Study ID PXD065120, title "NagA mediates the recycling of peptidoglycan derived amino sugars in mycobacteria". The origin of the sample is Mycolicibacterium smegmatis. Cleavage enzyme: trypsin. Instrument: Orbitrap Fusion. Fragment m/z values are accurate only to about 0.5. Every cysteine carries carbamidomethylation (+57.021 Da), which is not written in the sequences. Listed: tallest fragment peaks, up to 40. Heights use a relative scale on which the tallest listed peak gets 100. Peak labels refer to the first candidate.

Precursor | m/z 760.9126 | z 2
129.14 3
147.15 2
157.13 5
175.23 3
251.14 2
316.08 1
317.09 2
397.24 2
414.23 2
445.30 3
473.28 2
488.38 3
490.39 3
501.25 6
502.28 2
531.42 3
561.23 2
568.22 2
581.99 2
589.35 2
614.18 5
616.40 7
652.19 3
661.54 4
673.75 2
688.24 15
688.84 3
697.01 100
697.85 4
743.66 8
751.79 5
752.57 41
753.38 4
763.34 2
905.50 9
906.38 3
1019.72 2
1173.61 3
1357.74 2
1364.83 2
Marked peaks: y1 147.15, y5 616.40, b4 490.39, b5 589.35, b8 905.50, b9++ 531.42, b12++ 688.24, b4-NH3 473.28, b10-NH3 1173.61, b12-NH3 1357.74, prec-H2O++ 751.79, b8 isotope 906.38
Interpretation: RGYIVNSDRELAK
Reliability: almost certain, 99%
Modified residues: none | Calculated mass: 1519.8107 Da | Mass error: -0.0 ppm | Backbone bonds with an ion: 5 of 12 | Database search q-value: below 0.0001 | Precursor neutral mass: 1519.811 Da | Order not fixed by the main ion series: R1-I4, N6-D8, E10-A12